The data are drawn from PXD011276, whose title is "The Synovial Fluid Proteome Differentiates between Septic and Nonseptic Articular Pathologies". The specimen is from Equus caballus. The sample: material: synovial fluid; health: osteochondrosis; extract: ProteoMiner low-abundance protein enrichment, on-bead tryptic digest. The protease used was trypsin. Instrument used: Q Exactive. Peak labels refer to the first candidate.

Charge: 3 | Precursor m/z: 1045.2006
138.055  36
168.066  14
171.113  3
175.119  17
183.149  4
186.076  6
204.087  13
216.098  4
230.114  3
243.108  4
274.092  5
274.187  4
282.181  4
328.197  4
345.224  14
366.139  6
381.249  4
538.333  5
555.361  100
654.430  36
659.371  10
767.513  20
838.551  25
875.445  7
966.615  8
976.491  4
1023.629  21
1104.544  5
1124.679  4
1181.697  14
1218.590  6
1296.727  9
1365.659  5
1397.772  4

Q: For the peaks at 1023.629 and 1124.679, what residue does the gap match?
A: Between the peaks lies a gap of 101.050, matching threonine (T), for which the residue mass is 101.048.

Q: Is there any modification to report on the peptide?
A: None.

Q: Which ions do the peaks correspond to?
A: 555.361 y5, 654.430 y6, 838.551 y8, 1023.629 y10, 767.513 y7, 175.119 y1, 345.224 y3, 1181.697 y12, 659.371 b7, 1296.727 y13, 966.615 y9, 875.445 b9, 1218.590 b12, 1365.659 b13, 1104.544 b11, 538.333 y5-NH3, 216.098 internal NT, 976.491 b10, 1397.772 y14, 282.181 internal PIA, 381.249 internal AIVP, 1124.679 y11, 243.108 internal QN, 328.197 y3-NH3, 274.187 y2, 171.113 internal AV, 230.114 internal TQ

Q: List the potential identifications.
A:
1) KLSSGSVSETQNFEQNTDGTGQAIVPIAVR, probability 0.99

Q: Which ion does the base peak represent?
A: m/z 555.361 is assigned as y5, that is, the last 5 residues (PIAVR), charge 1+.

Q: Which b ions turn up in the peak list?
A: b7, b9, b10, b11, b12 and b13.

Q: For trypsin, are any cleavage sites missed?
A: 1, on the C-terminal side of K1.